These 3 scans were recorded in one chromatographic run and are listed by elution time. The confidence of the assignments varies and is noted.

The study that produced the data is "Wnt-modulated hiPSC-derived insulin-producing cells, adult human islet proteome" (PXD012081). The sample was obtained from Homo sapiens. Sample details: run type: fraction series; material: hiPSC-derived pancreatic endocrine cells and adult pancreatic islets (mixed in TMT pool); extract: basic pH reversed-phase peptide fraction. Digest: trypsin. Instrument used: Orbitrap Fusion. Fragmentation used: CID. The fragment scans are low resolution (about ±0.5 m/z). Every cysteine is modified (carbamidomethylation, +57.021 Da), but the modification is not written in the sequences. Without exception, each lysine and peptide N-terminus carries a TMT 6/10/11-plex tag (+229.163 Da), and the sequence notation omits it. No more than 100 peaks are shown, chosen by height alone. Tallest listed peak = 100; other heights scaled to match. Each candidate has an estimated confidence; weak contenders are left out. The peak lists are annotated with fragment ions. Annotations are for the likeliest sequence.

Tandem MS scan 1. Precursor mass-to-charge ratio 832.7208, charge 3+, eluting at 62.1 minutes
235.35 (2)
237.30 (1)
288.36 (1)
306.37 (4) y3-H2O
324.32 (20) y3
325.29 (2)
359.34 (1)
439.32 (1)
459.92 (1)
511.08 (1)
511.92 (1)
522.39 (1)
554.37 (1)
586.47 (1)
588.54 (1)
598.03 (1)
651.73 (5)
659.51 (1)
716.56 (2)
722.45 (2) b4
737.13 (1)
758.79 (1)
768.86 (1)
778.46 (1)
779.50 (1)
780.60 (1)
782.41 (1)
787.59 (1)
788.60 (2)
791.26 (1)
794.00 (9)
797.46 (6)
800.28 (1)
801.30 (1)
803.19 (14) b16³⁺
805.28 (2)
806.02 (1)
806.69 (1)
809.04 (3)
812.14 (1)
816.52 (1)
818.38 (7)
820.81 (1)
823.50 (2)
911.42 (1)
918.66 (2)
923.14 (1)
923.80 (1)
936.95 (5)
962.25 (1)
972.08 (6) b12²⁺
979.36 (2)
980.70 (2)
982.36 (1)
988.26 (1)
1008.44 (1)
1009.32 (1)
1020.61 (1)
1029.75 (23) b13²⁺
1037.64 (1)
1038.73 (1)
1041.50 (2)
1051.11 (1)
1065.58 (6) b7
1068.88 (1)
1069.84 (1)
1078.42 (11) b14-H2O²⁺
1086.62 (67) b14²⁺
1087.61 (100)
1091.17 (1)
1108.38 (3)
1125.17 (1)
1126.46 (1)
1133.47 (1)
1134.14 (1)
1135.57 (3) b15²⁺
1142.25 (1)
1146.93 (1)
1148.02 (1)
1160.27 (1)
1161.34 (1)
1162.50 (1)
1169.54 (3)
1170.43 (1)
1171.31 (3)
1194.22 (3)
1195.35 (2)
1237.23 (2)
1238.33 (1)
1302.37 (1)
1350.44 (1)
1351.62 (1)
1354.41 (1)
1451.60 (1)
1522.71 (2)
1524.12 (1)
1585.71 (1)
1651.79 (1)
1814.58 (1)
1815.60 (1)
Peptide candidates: {"EYEATLEECCAKDDPHA": "99%"}
Formula: C99[13C]8H164N24[15N]2O38S2
Calculated monoisotopic mass: 2495.1350 Da
Protein: Albumin (ALB, P02769)
Cleavage: one end was not made by the enzyme
Residues whose order the peaks leave open: E1-A4, T5-E7, E8-K12

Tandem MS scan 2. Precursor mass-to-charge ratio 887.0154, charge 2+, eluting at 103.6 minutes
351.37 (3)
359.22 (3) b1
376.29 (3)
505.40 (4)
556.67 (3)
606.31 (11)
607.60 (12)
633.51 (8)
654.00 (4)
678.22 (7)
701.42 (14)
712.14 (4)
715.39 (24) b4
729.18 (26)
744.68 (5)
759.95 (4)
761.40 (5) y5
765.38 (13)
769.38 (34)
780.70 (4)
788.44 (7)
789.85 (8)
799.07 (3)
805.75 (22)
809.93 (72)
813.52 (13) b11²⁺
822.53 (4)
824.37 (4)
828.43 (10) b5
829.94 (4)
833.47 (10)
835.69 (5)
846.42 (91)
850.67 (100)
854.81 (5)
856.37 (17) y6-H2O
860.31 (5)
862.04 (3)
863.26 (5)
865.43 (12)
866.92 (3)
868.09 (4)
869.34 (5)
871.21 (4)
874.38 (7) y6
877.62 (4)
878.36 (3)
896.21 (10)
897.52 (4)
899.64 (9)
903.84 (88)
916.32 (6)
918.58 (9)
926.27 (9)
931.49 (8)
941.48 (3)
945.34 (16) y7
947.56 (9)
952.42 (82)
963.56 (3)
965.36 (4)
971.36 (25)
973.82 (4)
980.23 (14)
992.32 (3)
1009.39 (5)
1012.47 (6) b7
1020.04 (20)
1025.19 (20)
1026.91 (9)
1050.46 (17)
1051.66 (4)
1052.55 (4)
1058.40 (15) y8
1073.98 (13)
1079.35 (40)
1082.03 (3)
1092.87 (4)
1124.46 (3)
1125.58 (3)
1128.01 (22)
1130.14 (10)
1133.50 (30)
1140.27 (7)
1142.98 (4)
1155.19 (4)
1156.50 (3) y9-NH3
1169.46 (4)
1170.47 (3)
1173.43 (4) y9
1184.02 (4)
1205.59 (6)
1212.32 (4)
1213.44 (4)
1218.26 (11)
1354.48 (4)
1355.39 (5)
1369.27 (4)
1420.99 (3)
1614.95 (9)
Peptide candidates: {"ELQDLALQGAKE": "75%"}

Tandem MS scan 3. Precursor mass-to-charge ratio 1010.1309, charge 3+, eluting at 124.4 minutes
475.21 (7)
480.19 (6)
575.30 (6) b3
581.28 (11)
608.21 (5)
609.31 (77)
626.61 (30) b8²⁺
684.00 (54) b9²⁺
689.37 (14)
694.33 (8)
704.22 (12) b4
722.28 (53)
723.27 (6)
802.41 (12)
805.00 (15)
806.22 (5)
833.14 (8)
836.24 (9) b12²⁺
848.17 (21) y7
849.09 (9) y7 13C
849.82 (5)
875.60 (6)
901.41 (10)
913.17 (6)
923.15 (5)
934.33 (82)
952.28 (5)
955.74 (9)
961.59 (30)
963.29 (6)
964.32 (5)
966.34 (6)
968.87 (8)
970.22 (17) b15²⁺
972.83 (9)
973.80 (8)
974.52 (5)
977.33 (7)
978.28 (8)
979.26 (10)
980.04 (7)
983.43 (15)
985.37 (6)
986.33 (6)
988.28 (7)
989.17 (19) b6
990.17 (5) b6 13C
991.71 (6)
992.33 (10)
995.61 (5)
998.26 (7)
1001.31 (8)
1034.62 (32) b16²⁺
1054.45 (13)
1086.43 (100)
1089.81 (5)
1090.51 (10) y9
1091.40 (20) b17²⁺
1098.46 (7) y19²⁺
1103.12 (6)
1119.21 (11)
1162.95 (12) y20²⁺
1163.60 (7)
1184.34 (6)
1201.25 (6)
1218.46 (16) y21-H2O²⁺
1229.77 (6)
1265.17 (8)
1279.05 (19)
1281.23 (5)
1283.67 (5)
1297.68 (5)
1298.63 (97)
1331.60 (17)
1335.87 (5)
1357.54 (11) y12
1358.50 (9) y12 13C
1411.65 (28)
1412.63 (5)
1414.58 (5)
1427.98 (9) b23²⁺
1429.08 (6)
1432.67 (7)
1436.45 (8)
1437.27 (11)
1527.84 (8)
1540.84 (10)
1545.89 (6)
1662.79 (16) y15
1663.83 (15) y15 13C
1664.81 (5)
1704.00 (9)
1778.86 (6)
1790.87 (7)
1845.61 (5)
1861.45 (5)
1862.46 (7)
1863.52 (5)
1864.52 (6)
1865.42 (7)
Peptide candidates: {"ESEEERFDDMSSPGLELPSCELSR": "99%"}
Formula: C122[13C]4H199N32[15N]O49S2
Calculated monoisotopic mass: 3027.3640 Da
Protein: Serine/threonine-protein phosphatase 4 regulatory subunit 3A (PPP4R3A, Q6IN85)
Cleavage: one end was not made by the enzyme
Residues whose order the peaks leave open: E1-E3, F7-D8, M10-S12, P13-L15, P18-S23